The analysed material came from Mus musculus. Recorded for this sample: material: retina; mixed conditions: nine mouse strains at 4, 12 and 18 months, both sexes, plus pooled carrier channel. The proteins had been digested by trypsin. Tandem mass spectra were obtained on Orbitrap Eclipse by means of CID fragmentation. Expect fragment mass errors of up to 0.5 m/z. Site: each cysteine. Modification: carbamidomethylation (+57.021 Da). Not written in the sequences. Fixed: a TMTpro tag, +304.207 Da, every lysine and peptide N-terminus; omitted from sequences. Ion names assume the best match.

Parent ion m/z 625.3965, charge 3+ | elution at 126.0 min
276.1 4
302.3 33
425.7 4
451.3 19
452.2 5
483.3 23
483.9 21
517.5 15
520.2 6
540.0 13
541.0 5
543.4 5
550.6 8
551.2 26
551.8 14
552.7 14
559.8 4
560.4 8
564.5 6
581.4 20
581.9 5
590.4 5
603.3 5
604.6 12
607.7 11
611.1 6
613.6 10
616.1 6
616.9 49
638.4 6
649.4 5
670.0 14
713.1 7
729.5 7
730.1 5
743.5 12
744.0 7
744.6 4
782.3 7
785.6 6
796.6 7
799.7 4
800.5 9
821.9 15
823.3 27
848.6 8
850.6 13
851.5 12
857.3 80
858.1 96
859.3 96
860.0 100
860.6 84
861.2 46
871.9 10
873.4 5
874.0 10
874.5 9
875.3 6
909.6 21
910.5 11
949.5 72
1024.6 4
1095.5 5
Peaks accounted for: y2 276.1; y5 649.4; y6 796.6; y7 909.6; y8 1024.6; b3^2+ 483.3; b4^2+ 540.0; b5^2+ 613.6; b6^2+ 670.0; b7^2+ 743.5; b8^2+ 800.5; b5-18^2+ 604.6; b2 or b9^2+ 850.6; y7 M+1 910.5
Possible identities:
  LKDIFLFITR, probability 90%
Modified residues: only the fixed ones; Molecular formula: C78[13C]14H150N16[15N]4O20; Theoretical neutral mass: 1873.1686 Da; Error: -0.5 ppm; Bond coverage: 7 of 9; Protein: Sister chromatid cohesion protein PDS5 homolog A (Pds5a, Q6A026); Residues: 112-121; Residues the ladder does not order: L1-K2, T9-R10